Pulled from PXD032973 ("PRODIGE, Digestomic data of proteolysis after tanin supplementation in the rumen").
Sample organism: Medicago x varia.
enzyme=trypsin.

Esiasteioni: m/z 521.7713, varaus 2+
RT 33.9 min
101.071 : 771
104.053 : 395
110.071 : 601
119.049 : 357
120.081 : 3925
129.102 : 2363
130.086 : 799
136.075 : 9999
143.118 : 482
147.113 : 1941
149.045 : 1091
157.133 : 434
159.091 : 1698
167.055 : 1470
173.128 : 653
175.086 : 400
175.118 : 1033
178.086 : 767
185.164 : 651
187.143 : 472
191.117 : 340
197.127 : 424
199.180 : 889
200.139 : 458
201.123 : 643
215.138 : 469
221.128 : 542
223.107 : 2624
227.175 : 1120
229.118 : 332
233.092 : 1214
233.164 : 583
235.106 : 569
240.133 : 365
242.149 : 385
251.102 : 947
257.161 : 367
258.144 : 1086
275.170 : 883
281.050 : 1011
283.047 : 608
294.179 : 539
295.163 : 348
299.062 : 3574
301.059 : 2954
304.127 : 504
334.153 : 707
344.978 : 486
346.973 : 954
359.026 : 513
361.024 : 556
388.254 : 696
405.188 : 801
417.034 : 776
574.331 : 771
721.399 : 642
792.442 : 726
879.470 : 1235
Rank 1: YSAFWLQK (99%)
Elemental formula: C52H71N11O12; Theoretical neutral mass: 1041.5284 Da; Explained intensity: 56%; Bond coverage: 7 of 7; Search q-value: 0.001; Neutral mass: 1041.528 Da
Fragment ions:
147.113,y1+
275.170,y2+
388.254,y3+
574.331,y4+
721.399,y5+
792.442,y6+
879.470,y7+
251.102,b2+
129.102,y1-H2O+
130.086,y1-NH3+
257.161,y2-H2O+
258.144,y2-NH3+
233.092,b2-H2O+
304.127,b3-H2O+
223.107,a2+
242.149,int(LQ)
334.153,int(FW)
405.188,int(AFW)
101.071,immonium Q
120.081,immonium F
136.075,immonium Y
159.091,immonium W